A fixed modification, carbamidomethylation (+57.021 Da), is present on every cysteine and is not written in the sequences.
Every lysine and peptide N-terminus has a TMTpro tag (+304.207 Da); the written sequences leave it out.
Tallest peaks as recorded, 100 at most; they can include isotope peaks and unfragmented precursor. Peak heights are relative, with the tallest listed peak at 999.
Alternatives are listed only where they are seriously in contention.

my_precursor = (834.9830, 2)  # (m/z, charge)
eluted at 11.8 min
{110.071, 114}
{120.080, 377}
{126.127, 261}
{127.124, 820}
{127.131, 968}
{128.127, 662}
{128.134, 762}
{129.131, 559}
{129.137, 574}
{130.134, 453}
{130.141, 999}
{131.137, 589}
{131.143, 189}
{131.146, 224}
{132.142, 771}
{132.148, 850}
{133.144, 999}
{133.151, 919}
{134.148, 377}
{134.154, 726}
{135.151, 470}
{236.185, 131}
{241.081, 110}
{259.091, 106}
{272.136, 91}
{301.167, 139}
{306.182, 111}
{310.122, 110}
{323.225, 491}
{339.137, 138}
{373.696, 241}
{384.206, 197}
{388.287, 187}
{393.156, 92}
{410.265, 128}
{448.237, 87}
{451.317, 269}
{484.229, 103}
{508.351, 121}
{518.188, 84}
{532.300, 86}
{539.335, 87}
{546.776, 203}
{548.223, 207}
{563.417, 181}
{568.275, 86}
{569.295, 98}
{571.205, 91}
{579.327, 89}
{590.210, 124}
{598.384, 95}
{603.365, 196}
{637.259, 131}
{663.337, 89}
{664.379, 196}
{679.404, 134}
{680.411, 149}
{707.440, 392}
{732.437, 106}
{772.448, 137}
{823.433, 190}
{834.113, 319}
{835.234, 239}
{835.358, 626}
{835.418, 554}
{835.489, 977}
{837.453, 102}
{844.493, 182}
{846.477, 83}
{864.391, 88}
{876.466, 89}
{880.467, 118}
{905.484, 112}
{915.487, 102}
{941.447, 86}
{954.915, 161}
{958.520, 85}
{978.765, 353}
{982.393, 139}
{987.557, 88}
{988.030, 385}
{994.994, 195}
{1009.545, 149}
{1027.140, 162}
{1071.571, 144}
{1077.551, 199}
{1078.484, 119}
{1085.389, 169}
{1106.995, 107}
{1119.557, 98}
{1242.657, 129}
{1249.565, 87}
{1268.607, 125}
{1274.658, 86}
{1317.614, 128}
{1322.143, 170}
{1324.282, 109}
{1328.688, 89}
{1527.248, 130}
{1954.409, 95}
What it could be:
1) NFLFASSFK: 0.90
Calculated mass: 1667.9532 Da | Precursor mass error: -1.1 ppm | Backbone bonds with an ion: 4 of 8 | Source protein: Leucine-rich glioma-inactivated protein 1 (LGI1, O95970) | Position in protein: 534-542 | Measured neutral mass: 1667.951 Da | Order not fixed by the main ion series: N1-L3, F4-A5
What each peak is: [(130.141, "reporter ion"), (133.144, "reporter ion"), (127.131, "reporter ion"), (133.151, "reporter ion"), (132.148, "reporter ion"), (127.124, "reporter ion"), (132.142, "reporter ion"), (128.134, "reporter ion"), (134.154, "reporter ion"), (128.127, "reporter ion"), (131.137, "reporter ion"), (129.137, "reporter ion"), (129.131, "reporter ion"), (135.151, "reporter ion"), (130.134, "reporter ion"), (120.080, "F immonium"), (134.148, "reporter ion"), (451.317, "y1"), (126.127, "reporter ion"), (131.146, "reporter ion"), (131.143, "reporter ion"), (1071.571, "b7"), (772.448, "y4"), (679.404, "b3"), (598.384, "y2")]

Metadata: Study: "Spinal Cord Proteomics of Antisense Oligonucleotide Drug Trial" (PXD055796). Sample source (organism): Homo sapiens. Recorded for this sample: run type: fraction series; material: spinal cord tissue; extract: high-pH reversed-phase peptide fraction; fraction: 49. Proteins were digested with trypsin. Precursors were fragmented using HCD; instrument: Orbitrap Astral.